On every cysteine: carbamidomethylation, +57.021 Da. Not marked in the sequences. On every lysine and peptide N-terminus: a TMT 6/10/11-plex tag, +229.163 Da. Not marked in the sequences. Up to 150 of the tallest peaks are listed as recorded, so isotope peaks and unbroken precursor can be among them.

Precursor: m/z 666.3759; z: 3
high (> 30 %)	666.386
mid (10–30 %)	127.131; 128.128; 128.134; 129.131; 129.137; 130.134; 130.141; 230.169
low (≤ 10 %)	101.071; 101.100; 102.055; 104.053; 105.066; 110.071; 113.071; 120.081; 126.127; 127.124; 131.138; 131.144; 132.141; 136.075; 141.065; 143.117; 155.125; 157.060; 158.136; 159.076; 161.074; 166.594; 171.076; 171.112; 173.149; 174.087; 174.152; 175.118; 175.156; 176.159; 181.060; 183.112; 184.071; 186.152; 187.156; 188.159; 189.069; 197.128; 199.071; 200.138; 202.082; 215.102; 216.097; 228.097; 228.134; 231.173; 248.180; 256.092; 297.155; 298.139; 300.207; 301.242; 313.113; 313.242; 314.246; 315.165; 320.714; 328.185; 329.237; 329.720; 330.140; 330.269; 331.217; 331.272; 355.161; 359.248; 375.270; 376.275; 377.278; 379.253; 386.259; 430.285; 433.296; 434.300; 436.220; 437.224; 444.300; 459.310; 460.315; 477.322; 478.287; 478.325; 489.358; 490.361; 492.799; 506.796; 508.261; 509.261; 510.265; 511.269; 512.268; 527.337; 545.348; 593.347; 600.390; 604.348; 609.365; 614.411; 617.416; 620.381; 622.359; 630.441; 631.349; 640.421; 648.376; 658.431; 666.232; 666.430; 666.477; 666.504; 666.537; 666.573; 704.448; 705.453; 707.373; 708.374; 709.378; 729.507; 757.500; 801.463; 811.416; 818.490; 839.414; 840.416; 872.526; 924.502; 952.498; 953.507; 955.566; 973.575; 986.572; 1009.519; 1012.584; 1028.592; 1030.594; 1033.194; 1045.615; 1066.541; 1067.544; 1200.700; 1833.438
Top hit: VTYDMIGGLNSQLK (99%)
Mods: only the fixed ones
Chemical formula: C83[13C]8H151N19[15N]2O26S
Explained intensity: 51%
Bond coverage: 13 of 13
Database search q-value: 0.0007
From protein: ATPase family gene 2 protein homolog A (Afg2a, Q3UMC0)
Order not fixed by the main ion series: none
Assignments:
| m/z | ion |
|---|---|
| 101.071 | Q immonium |
| 104.053 | M immonium |
| 126.127 | reporter |
| 127.124 | reporter |
| 127.131 | reporter |
| 128.128 | reporter |
| 128.134 | reporter |
| 129.131 | reporter |
| 129.137 | reporter |
| 130.134 | reporter |
| 130.141 | reporter |
| 131.138 | reporter |
| 131.144 | reporter |
| 132.141 | reporter iso1 |
| 136.075 | Y immonium |
| 228.134 | internal IGG |
| 230.169 | intact tag |
| 231.173 | intact tag iso1 |
| 297.155 | internal LNS-H2O |
| 301.242 | a1 |
| 315.165 | internal LNS |
| 329.237 | b1 |
| 330.140 | internal NSQ |
| 359.248 | y1-NH3 |
| 376.275 | y1 |
| 430.285 | b2 |
| 489.358 | y2 |
| 490.361 | y2 iso1 |
| 593.347 | b3 |
| 600.390 | y3-NH3 |
| 617.416 | y3 |
| 704.448 | y4 |
| 705.453 | y4 iso1 |
| 708.374 | b4 |
| 709.378 | b4 iso1 |
| 801.463 | y5-NH3 |
| 811.416 | a5 |
| 818.490 | y5 |
| 839.414 | b5 |
| 840.416 | b5 iso1 |
| 924.502 | a6 |
| 952.498 | b6 |
| 953.507 | b6 iso1 |
| 1009.519 | b7 |
| 1028.592 | y8-NH3 |
| 1045.615 | y8 |
| 1066.541 | b8 |
| 1067.544 | b8 iso1 |

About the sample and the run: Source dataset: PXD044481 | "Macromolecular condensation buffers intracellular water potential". Sample: Mus musculus. Sample conditions: material: primary lung fibroblasts; tmt channels: control, hypoosmotic, hyperosmotic, low temperature, high temperature (duplicates) mixed in one run. Digestion protease: trypsin. The instrument in this experiment was Q Exactive; ions were fragmented by HCD.